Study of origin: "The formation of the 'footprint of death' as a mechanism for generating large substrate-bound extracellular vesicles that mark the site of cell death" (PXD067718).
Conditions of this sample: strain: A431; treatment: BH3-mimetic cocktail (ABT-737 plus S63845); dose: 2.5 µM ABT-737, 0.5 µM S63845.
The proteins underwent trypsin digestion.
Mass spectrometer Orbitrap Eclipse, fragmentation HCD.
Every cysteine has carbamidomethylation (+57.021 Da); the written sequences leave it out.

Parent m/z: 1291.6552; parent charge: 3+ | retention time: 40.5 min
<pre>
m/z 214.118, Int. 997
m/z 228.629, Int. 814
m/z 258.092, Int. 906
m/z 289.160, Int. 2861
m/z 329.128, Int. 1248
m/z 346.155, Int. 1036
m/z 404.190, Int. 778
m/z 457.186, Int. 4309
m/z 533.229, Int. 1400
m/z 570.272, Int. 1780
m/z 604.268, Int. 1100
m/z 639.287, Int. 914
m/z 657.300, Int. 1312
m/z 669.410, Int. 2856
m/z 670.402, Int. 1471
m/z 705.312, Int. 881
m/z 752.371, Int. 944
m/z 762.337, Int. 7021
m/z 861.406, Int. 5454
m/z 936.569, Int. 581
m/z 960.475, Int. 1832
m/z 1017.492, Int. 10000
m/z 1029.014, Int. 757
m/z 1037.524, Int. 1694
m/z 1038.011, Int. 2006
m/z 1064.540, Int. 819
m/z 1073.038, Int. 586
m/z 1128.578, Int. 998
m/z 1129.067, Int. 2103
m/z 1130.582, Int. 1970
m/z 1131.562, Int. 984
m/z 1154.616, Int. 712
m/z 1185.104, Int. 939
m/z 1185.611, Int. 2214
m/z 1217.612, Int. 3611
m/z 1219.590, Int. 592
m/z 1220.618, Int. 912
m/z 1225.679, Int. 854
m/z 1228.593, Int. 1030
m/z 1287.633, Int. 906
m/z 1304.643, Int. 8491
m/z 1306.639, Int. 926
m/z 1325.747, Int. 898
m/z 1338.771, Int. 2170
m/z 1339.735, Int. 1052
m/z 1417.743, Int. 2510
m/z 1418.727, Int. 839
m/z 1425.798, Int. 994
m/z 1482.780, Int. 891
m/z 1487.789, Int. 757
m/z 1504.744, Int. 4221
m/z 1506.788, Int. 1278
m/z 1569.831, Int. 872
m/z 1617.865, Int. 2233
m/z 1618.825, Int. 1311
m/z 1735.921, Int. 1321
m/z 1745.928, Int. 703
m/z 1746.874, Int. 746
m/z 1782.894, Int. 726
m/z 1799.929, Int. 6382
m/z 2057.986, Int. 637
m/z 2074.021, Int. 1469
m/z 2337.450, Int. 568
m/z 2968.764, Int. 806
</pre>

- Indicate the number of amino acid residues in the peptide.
  Residues: 38.

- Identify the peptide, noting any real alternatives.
  VNVTVRPGLAM(ox)ALSGSTEPCAQLSISSIGVVGTAEDNR, near certain

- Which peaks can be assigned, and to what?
  y2+ (289.160), y3+ (404.190), y4+ (533.229), y5+ (604.268), y6+ (705.312), y7+ (762.337), y8+ (861.406), y9+ (960.475), y10+ (1017.492), y11+ (1130.582), y12+ (1217.612), y13+ (1304.643), y14+ (1417.743), y15+ (1504.744), y16+ (1617.865), y17+ (1745.928), y20+ (2074.021), y20++ (1037.524), y36+++ (1220.618), b2+ (214.118), b6+ (669.410), b9+ (936.569), b11+ (1154.616), b12+ (1225.679), b13+ (1338.771), b14+ (1425.798), b16+ (1569.831), b18+ (1799.929), b20++ (1029.014), b21++ (1064.540), b22++ (1128.578), b23++ (1185.104), b24++ (1228.593), b30++ (1506.788), y13-NH3+ (1287.633), b18-NH3+ (1782.894), b24-H2O++ (1219.590), int. PC (258.092), int. PCA (329.128), int. PCAQ (457.186), int. PCAQL (570.272), int. PCAQLS (657.300), b23++ isotope (1185.611)